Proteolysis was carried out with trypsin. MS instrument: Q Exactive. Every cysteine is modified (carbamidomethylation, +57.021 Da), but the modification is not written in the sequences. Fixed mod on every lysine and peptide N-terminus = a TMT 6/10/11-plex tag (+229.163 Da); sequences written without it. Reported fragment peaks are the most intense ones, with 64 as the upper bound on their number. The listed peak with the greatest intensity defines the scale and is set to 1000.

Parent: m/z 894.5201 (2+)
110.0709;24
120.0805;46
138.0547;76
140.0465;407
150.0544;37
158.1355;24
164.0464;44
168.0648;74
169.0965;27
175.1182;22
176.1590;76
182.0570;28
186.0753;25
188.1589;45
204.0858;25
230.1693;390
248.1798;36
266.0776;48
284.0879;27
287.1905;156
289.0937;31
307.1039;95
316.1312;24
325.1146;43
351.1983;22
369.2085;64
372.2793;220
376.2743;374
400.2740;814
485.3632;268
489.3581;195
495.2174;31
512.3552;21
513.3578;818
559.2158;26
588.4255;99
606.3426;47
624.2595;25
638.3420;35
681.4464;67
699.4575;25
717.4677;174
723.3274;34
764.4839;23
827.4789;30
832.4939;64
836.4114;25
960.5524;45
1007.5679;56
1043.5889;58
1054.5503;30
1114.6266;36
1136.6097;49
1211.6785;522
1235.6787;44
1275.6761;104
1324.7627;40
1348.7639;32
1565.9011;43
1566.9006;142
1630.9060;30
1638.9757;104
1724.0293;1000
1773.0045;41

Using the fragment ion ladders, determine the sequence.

The 2+ precursor ion, m/z 894.5201, has neutral mass 1787.026 Da.

Stepping through the y ions from the C-terminus, beginning from water plus a proton (19.018):
y1 376.2743: +357.2565 = K(+229.16)
y2 489.3581: +113.0838 = L/I
y3 588.4255: +99.0674 = V
y4 717.4677: +129.0422 = E
y5 832.4939: +115.0262 = D
y6 960.5524: +128.0585 = Q
y ion 1275.6761: +315.1237 = a gap that may be E + W (this step gives no order)
Going from the last y ion to the whole peptide (MH+): 512.36 = an unresolved gap

b series from the N-terminal end, starting value H+ (1.007):
b1 287.1905: +286.1832 = G with the terminal +229.16
b2 400.2740: +113.0835 = L/I
b3 513.3578: +113.0838 = L/I
b5 681.4464: +168.0886 = a gap that may be A + P (this step gives no order)

b 681.4464 plus y 960.5524 differs from the neutral mass plus two protons by 147.04 = M(+15.99)

Reading, N- to C-terminus: GLL<168.0886>M(+15.99)QDEVLK (unresolved stretches are given as masses). L stands for leucine or isoleucine, which have the same mass.

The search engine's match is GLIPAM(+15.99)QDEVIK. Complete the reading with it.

168.0886: PA, 168.090 by calculation
The whole peptide comes to 1787.027 Da, against 1787.026 measured.

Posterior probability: 0.99
Fragment annotation: [(169.10, "PA internal"), (230.17, "cleaved tag"), (287.19, "b1"), (316.13, "PAM(+15.99) internal"), (372.28, "a2"), (376.27, "y1"), (400.27, "b2"), (485.36, "a3"), (489.36, "y2"), (513.36, "b3"), (559.22, "PAM(+15.99)QD internal"), (588.43, "y3"), (606.34, "y9-CH4SO++"), (638.34, "y9++"), (681.45, "b5"), (699.46, "y4-H2O"), (717.47, "y4"), (764.48, "b6-CH4SO"), (832.49, "y5"), (960.55, "y6"), (1007.57, "b8-CH4SO"), (1043.59, "y7-CH4SO"), (1114.63, "y8-CH4SO"), (1136.61, "b9-CH4SO"), (1211.68, "y9-CH4SO"), (1235.68, "b10-CH4SO"), (1275.68, "y9"), (1324.76, "y10-CH4SO"), (1348.76, "b11-CH4SO")]